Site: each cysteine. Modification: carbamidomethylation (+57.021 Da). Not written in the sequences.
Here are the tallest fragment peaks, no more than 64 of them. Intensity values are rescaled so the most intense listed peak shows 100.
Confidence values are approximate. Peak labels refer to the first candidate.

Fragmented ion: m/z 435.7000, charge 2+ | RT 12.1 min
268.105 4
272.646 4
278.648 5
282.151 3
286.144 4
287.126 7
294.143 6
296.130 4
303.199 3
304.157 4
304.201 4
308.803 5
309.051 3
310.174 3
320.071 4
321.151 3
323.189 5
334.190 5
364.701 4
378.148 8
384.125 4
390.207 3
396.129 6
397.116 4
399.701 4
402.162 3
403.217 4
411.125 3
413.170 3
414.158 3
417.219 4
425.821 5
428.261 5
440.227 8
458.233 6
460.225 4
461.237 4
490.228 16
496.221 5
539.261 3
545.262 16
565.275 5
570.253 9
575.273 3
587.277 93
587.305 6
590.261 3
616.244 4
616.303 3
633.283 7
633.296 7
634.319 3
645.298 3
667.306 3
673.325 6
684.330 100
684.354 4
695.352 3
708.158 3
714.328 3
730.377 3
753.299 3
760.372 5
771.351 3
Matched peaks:
m/z 294.143: y5^2
m/z 304.157: y2
m/z 402.162: y3-NH3
m/z 440.227: internal-PADR
m/z 490.228: y4
m/z 570.253: y5-NH3
m/z 587.277: y5
m/z 667.306: y6-NH3
m/z 684.330: y6
Shortlist:
1) GEPPADRE, probability 0.95
Molecular formula: C35H55N11O15
Precursor error: -2.8 ppm
Matched intensity: 50%
Bond coverage: 4 of 7
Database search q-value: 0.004
Source protein: Ferredoxin-1 (fdxA, Q45972)
Protein positions: 85-92
Taxon: Caulobacter vibrioides
Precursor neutral mass: 869.385 Da
Order not fixed by the main ion series: G1-E2, A5-D6, R7-E8

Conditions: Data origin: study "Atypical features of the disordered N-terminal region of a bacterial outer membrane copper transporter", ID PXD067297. The specimen is from Caulobacter vibrioides NA1000. Peptides were generated by digestion with trypsin. The measurements were made on timsTOF Pro.